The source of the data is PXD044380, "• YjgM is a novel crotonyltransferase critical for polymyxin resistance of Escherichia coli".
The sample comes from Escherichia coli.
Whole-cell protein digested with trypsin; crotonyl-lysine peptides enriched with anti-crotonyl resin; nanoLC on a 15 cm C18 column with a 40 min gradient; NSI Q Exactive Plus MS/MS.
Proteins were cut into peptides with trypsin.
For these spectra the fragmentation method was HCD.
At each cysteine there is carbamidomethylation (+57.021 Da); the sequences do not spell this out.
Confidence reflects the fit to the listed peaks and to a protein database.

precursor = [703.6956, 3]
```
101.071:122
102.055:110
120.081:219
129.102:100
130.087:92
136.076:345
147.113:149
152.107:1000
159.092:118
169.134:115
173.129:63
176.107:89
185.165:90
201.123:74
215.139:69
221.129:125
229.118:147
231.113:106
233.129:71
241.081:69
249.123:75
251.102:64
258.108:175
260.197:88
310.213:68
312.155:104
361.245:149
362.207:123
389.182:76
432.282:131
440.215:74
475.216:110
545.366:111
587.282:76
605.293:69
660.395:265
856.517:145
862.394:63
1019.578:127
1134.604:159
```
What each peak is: immonium Q at 101.071; immonium E at 102.055; immonium F at 120.081; y1-H2O+ at 129.102; y1-NH3+ at 130.087; immonium Y at 136.076; y1+ at 147.113; int. ID-CO at 201.123; int. TL at 215.139; a2+ at 221.129; int. ID at 229.118; b2-H2O+ at 231.113; b2+ at 249.123; int. QE at 258.108; y2+ at 260.197; int. K(cr)D at 312.155; y3+ at 361.245; y4+ at 432.282; int. DYK(cr) at 475.216; y5+ at 545.366; b6-H2O+ at 587.282; b6+ at 605.293; y6+ at 660.395; y7+ at 856.517; b8+ at 862.394; y8+ at 1019.578; y9+ at 1134.604
Hits:
- FTAEGVQEIDYK(cr)DIATLK	confident
Modifications: crotonylation on K12
Mass error: -1.3 ppm
Share of listed intensity explained: 63%
Bonds covered: 12 of 17
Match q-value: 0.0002
Protein match: Small ribosomal subunit protein bS18 (rpsR, P0A7T9)
Residues: 13-30
Species: Escherichia coli
Observed mass: 2108.065 Da
Residues the ladder does not order: F1-T2, A3-V6, Q7-E8